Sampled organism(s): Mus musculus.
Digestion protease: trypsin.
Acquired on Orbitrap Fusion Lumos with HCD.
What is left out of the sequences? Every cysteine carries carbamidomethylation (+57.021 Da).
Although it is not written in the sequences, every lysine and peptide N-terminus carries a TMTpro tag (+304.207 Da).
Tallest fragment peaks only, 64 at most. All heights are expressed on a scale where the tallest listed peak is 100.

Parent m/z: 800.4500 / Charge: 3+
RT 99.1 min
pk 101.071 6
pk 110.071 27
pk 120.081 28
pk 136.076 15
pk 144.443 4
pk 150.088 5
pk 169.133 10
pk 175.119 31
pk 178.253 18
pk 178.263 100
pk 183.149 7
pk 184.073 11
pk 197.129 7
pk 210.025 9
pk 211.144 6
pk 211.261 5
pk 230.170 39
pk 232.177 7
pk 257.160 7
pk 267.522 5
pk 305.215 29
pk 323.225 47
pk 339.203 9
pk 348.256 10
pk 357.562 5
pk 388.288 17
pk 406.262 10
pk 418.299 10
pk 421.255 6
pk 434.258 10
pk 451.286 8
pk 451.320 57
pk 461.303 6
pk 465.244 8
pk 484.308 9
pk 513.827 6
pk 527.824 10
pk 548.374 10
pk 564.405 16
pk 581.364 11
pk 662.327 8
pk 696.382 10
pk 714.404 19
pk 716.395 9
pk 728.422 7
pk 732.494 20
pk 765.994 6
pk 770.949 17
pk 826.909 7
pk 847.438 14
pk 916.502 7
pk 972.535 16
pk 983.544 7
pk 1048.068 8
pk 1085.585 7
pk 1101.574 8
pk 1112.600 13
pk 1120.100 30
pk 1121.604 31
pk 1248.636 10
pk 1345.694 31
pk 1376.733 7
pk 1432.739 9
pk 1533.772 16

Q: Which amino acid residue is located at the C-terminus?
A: Arginine [R].

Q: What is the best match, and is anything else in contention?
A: EKTSPFELYQFFVR
Posterior probability: 99%

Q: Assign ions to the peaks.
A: y1 (175.119); y3 (421.255); y5 (696.382); y7 (972.535); y8 (1101.574); y9 (1248.636); y10 (1345.694); y11 (1432.739); y12 (1533.772); y13^2 (983.544); b1 (434.258); b3^2 (484.308); b4^2 (527.824); b7^2 (714.404); b8^2 (770.949); b10^2 (916.502); y2-NH3 (257.160); a1 (406.262); imm. Q (101.071); imm. F (120.081); imm. Y (136.076); whole tag (305.215)

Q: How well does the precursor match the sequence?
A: theoretical_mz=800.4467; error=+4.1 ppm.

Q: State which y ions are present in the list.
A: y1, y3, y5, y7, y8, y9, y10, y11, y12 and y13.

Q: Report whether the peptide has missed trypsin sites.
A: Number missed: 1, directly after K2.